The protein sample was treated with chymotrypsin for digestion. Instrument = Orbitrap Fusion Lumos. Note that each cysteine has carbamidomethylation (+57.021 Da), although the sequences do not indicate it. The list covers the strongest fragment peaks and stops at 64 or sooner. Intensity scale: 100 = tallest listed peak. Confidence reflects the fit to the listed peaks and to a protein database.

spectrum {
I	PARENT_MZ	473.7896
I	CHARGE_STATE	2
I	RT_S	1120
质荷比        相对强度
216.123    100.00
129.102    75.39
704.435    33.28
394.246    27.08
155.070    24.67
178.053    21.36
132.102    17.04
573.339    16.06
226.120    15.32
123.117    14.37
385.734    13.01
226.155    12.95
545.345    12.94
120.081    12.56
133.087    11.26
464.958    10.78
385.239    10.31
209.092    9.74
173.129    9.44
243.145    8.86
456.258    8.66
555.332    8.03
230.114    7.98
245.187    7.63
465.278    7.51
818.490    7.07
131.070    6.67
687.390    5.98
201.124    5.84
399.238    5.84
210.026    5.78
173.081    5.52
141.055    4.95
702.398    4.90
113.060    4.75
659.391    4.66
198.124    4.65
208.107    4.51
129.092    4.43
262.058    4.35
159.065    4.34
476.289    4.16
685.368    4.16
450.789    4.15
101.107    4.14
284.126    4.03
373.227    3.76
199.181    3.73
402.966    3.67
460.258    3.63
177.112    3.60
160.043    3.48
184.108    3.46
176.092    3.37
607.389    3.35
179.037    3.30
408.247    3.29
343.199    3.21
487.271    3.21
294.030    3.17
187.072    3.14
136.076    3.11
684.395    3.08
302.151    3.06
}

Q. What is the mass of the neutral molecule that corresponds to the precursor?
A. Take the m/z, subtract 1.00728, multiply what remains by 2, and you get 945.565 Da.

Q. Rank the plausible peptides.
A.
1) KNPKFSIL (0.98)

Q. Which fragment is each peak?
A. 101.107: a1, 120.081: immonium F, 132.102: y1, 226.120: b2-NH3, 243.145: b2, 245.187: y2, 373.227: PKF internal, 399.238: b7-H2O++, 408.247: b7++, 460.258: PKFS internal, 465.278: p-NH3++, 476.289: KFSI internal, 487.271: NPKF internal, 573.339: PKFSI internal, 607.389: y5, 684.395: b6-H2O, 685.368: b6-NH3, 702.398: b6, 704.435: y6, 818.490: y7

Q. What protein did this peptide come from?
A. Chymotrypsinogen B2 (CTRB2, Q6GPI1), residues 108 to 115; it is shared, with other genes numbering 2.